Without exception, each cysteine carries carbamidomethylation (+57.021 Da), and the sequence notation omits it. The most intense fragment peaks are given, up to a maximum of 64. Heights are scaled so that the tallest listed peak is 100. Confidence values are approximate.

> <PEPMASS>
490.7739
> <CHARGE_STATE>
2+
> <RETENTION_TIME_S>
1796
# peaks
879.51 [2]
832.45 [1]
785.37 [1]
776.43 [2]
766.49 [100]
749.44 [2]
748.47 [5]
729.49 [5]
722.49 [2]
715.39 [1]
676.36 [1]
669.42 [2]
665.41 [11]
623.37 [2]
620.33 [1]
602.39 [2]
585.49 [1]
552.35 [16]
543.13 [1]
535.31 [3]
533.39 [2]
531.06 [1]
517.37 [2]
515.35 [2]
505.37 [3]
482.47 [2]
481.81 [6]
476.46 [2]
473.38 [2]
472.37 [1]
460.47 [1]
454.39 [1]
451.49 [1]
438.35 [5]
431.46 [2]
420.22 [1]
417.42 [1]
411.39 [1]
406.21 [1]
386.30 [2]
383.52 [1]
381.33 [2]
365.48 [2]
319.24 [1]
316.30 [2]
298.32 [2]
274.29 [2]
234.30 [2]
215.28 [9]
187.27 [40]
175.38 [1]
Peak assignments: y(2) = 234.30, y(4) = 438.35, y(5) = 552.35, y(6) = 665.41, y(7) = 766.49, y(8) = 879.51, b(2) = 215.28, b(3) = 316.30, y(5)-NH3 = 535.31, y(7)-H2O = 748.47, b(7)-H2O = 729.49, a(2) = 187.27, a(5) = 515.35, parent-H2O(2+) = 481.81
Top hit: TITINGFSK (near certain)
Mods: none
Chemical formula: C44H73N11O14
Calculated monoisotopic mass: 979.5338 Da
Cleavages seen: 6 of 8
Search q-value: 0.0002
Stretches of unproven order: G6-F7, S8-K9

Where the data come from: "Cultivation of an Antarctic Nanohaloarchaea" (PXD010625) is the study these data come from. Enzyme: trypsin. Data were collected on Orbitrap Fusion Lumos. MS2 resolution: low (0.5 m/z tolerance).